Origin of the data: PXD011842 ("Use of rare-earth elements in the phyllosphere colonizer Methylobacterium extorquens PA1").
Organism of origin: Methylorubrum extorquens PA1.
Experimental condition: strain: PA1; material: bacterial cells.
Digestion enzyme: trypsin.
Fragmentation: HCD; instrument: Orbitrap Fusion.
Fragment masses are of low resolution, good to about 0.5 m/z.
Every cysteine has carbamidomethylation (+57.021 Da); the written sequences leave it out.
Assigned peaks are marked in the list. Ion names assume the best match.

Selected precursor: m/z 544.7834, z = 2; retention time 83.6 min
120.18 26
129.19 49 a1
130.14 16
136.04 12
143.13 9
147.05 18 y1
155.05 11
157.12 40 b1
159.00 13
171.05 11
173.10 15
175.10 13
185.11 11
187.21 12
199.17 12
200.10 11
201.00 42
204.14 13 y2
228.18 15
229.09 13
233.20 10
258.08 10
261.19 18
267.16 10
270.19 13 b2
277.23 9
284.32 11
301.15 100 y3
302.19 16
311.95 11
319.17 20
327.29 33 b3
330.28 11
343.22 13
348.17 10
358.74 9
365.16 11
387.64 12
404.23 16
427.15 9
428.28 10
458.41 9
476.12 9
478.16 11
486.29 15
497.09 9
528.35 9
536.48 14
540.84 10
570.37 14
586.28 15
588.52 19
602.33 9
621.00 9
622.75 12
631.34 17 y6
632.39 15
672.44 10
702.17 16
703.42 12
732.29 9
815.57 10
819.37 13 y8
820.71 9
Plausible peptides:
#1 (carb)-ILGMCAVPGK - 0.90
Modified residues: carbamylation on the N-terminus | Elemental formula: C46H81N13O13S2 | Calculated mass: 1087.5518 Da | Precursor error: +0.4 ppm | Bonds covered: 7 of 9 | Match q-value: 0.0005